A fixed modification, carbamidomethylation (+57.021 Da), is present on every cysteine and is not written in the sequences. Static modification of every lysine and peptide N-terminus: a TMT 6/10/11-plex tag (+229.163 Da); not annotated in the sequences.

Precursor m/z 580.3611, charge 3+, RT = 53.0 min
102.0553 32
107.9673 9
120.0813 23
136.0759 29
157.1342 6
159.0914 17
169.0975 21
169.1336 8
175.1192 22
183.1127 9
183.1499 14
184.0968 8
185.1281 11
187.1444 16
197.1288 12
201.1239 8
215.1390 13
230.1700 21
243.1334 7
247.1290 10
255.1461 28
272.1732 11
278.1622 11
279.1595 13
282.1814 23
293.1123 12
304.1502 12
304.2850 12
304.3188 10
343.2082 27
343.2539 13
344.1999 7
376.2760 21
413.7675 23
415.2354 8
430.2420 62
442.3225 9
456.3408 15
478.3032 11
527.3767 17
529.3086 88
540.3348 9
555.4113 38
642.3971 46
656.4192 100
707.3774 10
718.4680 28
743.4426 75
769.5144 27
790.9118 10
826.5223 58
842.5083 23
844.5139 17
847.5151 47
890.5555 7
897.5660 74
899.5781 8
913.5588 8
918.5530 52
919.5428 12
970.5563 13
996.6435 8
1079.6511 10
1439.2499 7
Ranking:
1) LLAEIGAVTLVSAPR	0.99
Mods: only the fixed ones | Theoretical neutral mass: 1738.0556 Da | Explained intensity: 62% | Bond coverage: 14 of 14 | Species: Rattus norvegicus | Observed mass: 1738.061 Da
Explained peaks:
102.0553 → imm(E)
157.1342 → internal LA-CO
169.0975 → internal AP
175.1192 → y1
183.1127 → internal VT-H2O
185.1281 → internal LA
187.1444 → internal TL-CO
197.1288 → internal TL-H2O
201.1239 → internal VT
215.1390 → internal TL
230.1700 → cleaved tag
243.1334 → internal EI
255.1461 → y2-NH3
272.1732 → y2
343.2082 → y3
343.2539 → b1
430.2420 → y4
456.3408 → b2
527.3767 → b3
529.3086 → y5
642.3971 → y6
656.4192 → b4
743.4426 → y7
769.5144 → b5
826.5223 → b6
842.5083 → y8
897.5660 → b7
913.5588 → y9
970.5563 → y10
996.6435 → b8
1079.6511 → b9-H2O

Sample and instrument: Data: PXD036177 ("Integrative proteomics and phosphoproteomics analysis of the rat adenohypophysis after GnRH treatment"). The sample was obtained from Rattus norvegicus. Recorded for this sample: material: adenohypophysis; multiplexed conditions: negative control and GnRH (gonadorelin) treated. Protease: trypsin. Instrument = Q Exactive HF; fragmentation = HCD.